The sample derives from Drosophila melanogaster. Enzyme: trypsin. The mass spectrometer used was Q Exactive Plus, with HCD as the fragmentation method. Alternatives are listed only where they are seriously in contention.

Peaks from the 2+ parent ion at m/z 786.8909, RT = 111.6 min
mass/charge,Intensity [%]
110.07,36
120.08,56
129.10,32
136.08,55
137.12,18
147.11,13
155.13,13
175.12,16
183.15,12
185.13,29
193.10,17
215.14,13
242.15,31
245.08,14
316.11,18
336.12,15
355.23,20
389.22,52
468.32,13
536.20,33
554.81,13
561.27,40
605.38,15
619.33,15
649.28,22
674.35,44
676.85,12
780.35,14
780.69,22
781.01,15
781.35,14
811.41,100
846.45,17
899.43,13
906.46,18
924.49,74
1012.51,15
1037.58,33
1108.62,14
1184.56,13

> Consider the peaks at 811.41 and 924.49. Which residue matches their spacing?
The observed gap, 113.08, agrees with the residue mass of leucine or isoleucine (L/I), 113.08.

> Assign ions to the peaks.
185.13 y1, 242.15 y2, 389.22 y3, 561.27 y5, 674.35 y6, 811.41 y7, 924.49 y8, 1037.58 y9, 1108.62 y10, 554.81 y10++, 619.33 y11++, 676.85 y12++, 336.12 b3, 536.20 b5, 649.28 b6, 899.43 b8, 1012.51 b9, 1184.56 b11, 193.10 a2, 245.08 internal-DE, 316.11 internal-DEA, 110.07 imm H, 120.08 imm F, 136.08 imm Y

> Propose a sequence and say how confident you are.
GYDEAIIHLGDFGR(+10) [confident]

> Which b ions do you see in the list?
b3, b5, b6, b8, b9 and b11.

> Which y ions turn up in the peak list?
y1, y2, y3, y5, y6, y7, y8, y9, y10, y11 and y12.

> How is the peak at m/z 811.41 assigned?
The ion y7 accounts for m/z 811.41: the last 7 residues (HLGDFGR), charge 1+.

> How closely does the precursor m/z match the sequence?
The calculated m/z equals 786.8877; accordingly, the error equals +4.1 ppm.